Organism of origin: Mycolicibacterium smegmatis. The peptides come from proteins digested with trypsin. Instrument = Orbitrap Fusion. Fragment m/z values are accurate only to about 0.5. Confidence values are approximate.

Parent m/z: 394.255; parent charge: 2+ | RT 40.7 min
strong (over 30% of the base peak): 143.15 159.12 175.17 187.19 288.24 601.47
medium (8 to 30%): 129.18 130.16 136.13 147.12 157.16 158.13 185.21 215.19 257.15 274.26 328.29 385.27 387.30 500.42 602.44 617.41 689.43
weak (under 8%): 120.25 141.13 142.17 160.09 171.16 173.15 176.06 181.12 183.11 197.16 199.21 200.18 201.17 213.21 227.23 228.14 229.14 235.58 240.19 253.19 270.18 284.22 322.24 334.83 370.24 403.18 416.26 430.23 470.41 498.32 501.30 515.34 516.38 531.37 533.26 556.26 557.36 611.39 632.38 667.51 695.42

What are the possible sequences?
1. SVTLLVR: very strong, 99%

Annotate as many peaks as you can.
157.16 (y1-H2O), 158.13 (y1-NH3), 159.12 (a2), 175.17 (y1), 187.19 (b2), 257.15 (y2-NH3), 270.18 (b3-H2O), 274.26 (y2), 288.24 (b3), 385.27 (p-H2O++), 387.30 (y3), 500.42 (y4), 501.30 (y4 M+1), 601.47 (y5), 602.44 (y5 M+1)

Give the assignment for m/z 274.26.
The peak at m/z 274.26 comes from y2, that is, the last 2 residues (VR), charge 1+.

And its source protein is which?
Response regulator receiver modulated FAD-dependent pyridine nucleotide-disulfide oxidoreductase (MSMEI_1480, I7FGH9), residues 408 to 414; number of other genes with the same peptide: 1.

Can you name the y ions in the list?
y1, y2, y3, y4 and y5.

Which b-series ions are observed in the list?
b2 and b3.